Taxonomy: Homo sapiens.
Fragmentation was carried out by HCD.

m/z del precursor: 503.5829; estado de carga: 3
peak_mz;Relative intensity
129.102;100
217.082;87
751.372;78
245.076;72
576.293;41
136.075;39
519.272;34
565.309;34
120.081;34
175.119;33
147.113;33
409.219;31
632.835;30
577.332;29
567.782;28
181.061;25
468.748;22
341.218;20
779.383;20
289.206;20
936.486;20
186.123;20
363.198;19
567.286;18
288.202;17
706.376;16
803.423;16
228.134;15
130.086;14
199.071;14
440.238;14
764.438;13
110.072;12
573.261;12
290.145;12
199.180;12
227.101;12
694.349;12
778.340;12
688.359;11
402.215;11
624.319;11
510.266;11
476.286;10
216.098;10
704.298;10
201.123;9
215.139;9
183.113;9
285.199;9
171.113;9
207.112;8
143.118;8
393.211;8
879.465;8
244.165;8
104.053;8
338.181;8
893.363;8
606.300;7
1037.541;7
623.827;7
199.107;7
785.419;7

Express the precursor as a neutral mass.
1507.727 Da = 3 × (m/z − 1.00728).

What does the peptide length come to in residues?
Peptide length = 14 residues.

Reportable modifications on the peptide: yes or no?
None.

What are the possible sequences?
DELNTGKGEGVAYR (0.99)

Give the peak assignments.
a2 (217.082), y7 (751.372), b2 (245.076), y11(2+) (576.293), immonium Y (136.075), y10(2+) (519.272), y5 (565.309), y1 (175.119), y3 (409.219), y12(2+) (632.835), y11-NH3(2+) (567.782), y9(2+) (468.748), y9 (936.486), int. GK (186.123), y11-H2O(2+) (567.286), int. LN (228.134), y8(2+) (440.238), y6 (694.349), y12-NH3(2+) (624.319), y10-H2O(2+) (510.266), int. NT (216.098), int. VA (171.113), int. VA-CO (143.118), y8 (879.465), y2 (338.181), y10 (1037.541), y12-H2O(2+) (623.827)

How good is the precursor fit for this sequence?
That is an error of +0.1 ppm, since the calculated m/z is 503.5828.

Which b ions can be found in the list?
b2.

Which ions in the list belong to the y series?
y1, y2, y3, y5, y6, y7, y8, y9, y10, y11 and y12.